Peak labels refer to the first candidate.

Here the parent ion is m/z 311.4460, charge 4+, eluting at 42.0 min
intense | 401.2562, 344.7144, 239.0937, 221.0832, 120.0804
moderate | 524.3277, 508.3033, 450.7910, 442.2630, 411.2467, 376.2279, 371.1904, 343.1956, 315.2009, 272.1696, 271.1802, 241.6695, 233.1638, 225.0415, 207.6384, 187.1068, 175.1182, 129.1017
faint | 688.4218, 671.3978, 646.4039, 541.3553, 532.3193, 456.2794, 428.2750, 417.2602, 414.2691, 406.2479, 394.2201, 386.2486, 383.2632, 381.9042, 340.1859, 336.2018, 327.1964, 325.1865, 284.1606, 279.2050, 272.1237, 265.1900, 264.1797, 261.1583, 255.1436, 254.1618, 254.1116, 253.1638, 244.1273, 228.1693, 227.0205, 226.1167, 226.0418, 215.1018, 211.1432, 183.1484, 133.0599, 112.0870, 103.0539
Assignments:
- 175.1182: y1 +R
- 272.1696: y2 +P
- 428.2750: y3 +R
- 541.3553: y4 +I
- 271.1802: y4^2+
- 688.4218: y5 +F
- 344.7144: y5^2+
- 401.2562: y6^2+ +L
- 450.7910: y7^2+ +V
- 508.3033: y8^2+ +D
- 381.9042: y9^3+ +K
- 228.1693: b2 +VK
- 343.1956: b3 +D
- 442.2630: b4 +V
- 254.1618: y2-H2O
- 255.1436: y2-NH3
- 411.2467: y3-NH3
- 524.3277: y4-NH3
- 671.3978: y5-NH3
- 336.2018: y5-NH3^2+
- 211.1432: b2-NH3
- 325.1865: b3-H2O
- 315.2009: a3
- 414.2691: a4
- 187.1068: internal DV-CO
- 215.1018: internal DV
- 233.1638: internal LF-CO
- 244.1273: internal KD
- 261.1583: internal LF
- 417.2602: internal FIR
- 456.2794: internal KDVL
- 112.0870: R-NH3 immonium
- 120.0804: F immonium
Matches:
* VKDVLFIRPR, 99%
Modifications: none | Calculated monoisotopic mass: 1241.7608 Da | Precursor error: -4.8 ppm | Intensity explained: 65% | Taxon: Homo sapiens | Precursor neutral mass: 1241.755 Da

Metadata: Origin (species): Homo sapiens. The sample: extract: whole proteome; method: triplex SILAC (light/medium/heavy), basic reversed-phase fractionation, Q Exactive; silac mix: light lenalidomide 1 uM, medium lenalidomide 10 uM, heavy DMSO; fraction: 19. The protein sample was treated with trypsin for digestion. The peptide ions were fragmented by HCD.